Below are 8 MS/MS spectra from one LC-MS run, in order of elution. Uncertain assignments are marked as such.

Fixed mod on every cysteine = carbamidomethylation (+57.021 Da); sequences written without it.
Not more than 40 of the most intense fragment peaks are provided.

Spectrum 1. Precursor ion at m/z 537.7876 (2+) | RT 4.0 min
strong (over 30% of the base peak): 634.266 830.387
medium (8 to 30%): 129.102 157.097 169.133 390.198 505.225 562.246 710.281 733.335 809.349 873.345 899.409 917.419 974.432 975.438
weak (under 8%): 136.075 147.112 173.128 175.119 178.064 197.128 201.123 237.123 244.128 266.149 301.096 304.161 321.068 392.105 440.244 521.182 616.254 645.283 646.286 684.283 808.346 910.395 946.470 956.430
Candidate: KAVEEELEK
How sure: weak
Next best: KWEIQNEK (very weak); KQARTGEER (very weak)
Peak identities (best match): y1-H2O 129.102, y1 147.112, y8 946.470

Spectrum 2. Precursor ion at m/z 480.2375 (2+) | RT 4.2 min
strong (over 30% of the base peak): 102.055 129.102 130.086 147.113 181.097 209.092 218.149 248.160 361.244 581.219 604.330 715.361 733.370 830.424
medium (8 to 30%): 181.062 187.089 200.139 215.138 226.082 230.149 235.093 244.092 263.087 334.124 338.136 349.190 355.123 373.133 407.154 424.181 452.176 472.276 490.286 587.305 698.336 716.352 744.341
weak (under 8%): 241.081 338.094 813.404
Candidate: EPENELTK
How sure: very strong
Next best: none
Mods: none
Error: -0.3 ppm
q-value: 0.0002
Order not fixed by the main ion series: none
Peak identities: a1 102.055, y1-H2O 129.102, y1-NH3 130.086, y1 147.113, b2-H2O 209.092, int LT 215.138, int EN-H2O 226.082, y2-H2O 230.149, int EN 244.092, y2 248.160, b3-H2O 338.136, int ENE-H2O 355.123, y3 361.244, int ENE 373.133, b4-H2O 452.176, y4-H2O 472.276, y4 490.286, b5-H2O 581.219, y5-NH3 587.305, y5 604.330, y6-H2O 715.361, y6 733.370, y7-NH3 813.404, y7 830.424

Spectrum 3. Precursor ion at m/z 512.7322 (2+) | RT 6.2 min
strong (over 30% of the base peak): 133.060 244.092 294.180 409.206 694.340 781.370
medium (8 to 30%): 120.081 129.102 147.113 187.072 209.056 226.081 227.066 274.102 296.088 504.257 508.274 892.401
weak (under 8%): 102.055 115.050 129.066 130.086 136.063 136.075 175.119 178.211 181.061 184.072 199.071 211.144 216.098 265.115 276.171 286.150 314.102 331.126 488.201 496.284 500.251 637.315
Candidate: DQSGEVDFK
How sure: very strong
Next best: none
Mods: none
Error: -1.0 ppm
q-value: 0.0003
Order not fixed by the main ion series: D1-Q2
Peak identities: immonium E 102.055, immonium F 120.081, y1-H2O 129.102, y1-NH3 130.086, y1 147.113, int GE 187.072, a2 216.098, b2-H2O 226.081, b2-NH3 227.066, b2 244.092, int SGE 274.102, y2-H2O 276.171, y2 294.180, b3 331.126, y3 409.206, y4 508.274, y5 637.315, y6 694.340, y7 781.370, y8-NH3 892.401

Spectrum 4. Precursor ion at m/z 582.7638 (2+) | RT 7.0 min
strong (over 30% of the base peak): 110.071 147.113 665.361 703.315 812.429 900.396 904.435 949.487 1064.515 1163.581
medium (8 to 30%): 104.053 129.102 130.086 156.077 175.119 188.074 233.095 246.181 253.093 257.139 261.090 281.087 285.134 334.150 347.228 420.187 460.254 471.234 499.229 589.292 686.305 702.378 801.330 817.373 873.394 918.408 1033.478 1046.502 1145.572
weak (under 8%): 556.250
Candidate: MESDLEVADR
How sure: strong
Next best: none
Mods: none
Error: +0.2 ppm
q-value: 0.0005
Order not fixed by the main ion series: S3-D4, V7-D9
Peak identities: immonium M 104.053, y1 175.119, a2 233.095, b2 261.090, y4 460.254, y5 589.292, y6 702.378, y8 904.435, y9 1033.478
Probable co-eluting peptide: VDHFGFNTVK/2 at m/z 582.30, with y1 147.113, y2 246.181, y3 347.228, b4 499.229, b5 556.250, y6 665.361, b6 703.315, y7 812.429, b8 918.408, y8 949.487, y9 1064.515

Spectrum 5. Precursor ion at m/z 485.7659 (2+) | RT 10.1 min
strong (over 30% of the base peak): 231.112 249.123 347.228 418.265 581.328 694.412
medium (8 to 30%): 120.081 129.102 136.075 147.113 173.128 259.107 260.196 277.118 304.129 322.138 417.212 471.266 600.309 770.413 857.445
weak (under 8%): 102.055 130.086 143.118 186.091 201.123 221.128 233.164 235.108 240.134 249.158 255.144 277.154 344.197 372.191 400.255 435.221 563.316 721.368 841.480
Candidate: EFIYASLK
How sure: very strong
Next best: none
Mods: none
Error: +0.1 ppm
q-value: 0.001
Order not fixed by the main ion series: none
Peak identities: a1 102.055, immonium F 120.081, y1-H2O 129.102, y1-NH3 130.086, immonium Y 136.075, y1 147.113, y4-NH3++ 201.123, int YA 235.108, a2 249.123, int IY-CO 249.158, b2-H2O 259.107, y2 260.196, b2 277.118, int IY 277.154, int YAS-H2O 304.129, int YAS 322.138, y3 347.228, b3-H2O 372.191, y4-H2O 400.255, y4 418.265, int IYAS 435.221, y5-H2O 563.316, y5 581.328, y6 694.412, y7 841.480

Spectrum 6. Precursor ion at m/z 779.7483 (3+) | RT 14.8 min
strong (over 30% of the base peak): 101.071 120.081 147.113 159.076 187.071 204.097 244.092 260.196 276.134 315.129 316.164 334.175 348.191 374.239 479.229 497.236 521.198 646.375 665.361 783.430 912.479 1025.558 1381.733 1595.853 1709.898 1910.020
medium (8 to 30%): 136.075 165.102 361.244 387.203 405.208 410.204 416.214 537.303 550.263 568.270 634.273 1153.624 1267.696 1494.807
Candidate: DAQLSLNTLDLQLEHGDITLK
How sure: very strong
Next best: none
Mods: none
Error: +0.3 ppm
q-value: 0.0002
Order not fixed by the main ion series: D1-A2, S5-L6, D10-L11, G16-I18
Peak identities: immonium Q 101.071, y1 147.113, a2 159.076, b2 187.071, y2 260.196, b3 315.129, y3 361.244, b4-H2O 410.204, int SLNT 416.214, b5-H2O 497.236, y6 646.375, y7 783.430, y8 912.479, y9 1025.558, y10 1153.624, y12 1381.733, y13 1494.807, y14 1595.853, y15 1709.898, y17 1910.020

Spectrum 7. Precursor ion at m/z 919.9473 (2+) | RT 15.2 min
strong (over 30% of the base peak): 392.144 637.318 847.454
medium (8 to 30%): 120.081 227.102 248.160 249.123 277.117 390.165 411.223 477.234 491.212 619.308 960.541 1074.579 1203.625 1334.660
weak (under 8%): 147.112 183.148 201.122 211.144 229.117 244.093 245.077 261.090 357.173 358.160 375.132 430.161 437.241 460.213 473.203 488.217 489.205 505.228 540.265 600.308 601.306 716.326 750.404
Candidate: FEDLMENLPLPEYTK
How sure: very strong
Next best: none
Mods: none
Error: -0.4 ppm
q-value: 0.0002
Order not fixed by the main ion series: F1-E2
Peak identities: immonium F 120.081, y1 147.112, int LP-CO 183.148, int DL-CO 201.122, int LP 211.144, int PE 227.102, int DL 229.117, int EN 244.093, int ED 245.077, y2 248.160, a2 249.123, int ME 261.090, b2 277.117, int ENL 357.173, int EDL 358.160, int MEN 375.132, int PEY 390.165, b3 392.144, y3 411.223, int PLPE 437.241, a4 477.234, int LMEN 488.217, int PEYT 491.212, b4 505.228, y4 540.265, y5-H2O 619.308, y5 637.318, y6 750.404, y7 847.454, y8 960.541, y9 1074.579, y10 1203.625, y11 1334.660

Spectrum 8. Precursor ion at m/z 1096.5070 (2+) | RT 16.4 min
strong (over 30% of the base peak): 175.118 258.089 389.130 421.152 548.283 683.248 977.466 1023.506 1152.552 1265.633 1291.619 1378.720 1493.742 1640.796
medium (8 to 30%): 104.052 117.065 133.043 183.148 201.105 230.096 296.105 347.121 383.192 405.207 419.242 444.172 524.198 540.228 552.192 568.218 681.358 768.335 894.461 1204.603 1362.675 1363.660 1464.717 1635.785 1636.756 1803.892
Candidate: MPCYFDLIEENVYLTER
How sure: very strong
Next best: none
Mods: only the fixed ones
Error: +1.3 ppm
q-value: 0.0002
Order not fixed by the main ion series: M1-C3, N11-V12, Y13-L14, T15-E16
Peak identities: immonium M 104.052, immonium C(cam) 133.043, y1 175.118, a2 201.105, int PC-CO 230.096, int PC 258.089, b3 389.130, y3 405.207, int PCY 421.152, a4 524.198, b4 552.192, int PCYF 568.218, y5 681.358, int PCYFD 683.248, y7 894.461, y8 1023.506, y9 1152.552, y10 1265.633, y11 1378.720, y12 1493.742, y13 1640.796

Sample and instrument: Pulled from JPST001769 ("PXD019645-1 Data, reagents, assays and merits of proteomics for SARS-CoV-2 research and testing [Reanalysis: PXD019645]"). Digestion of the proteins employed trypsin. Mass spectrometer used: Orbitrap Fusion Lumos.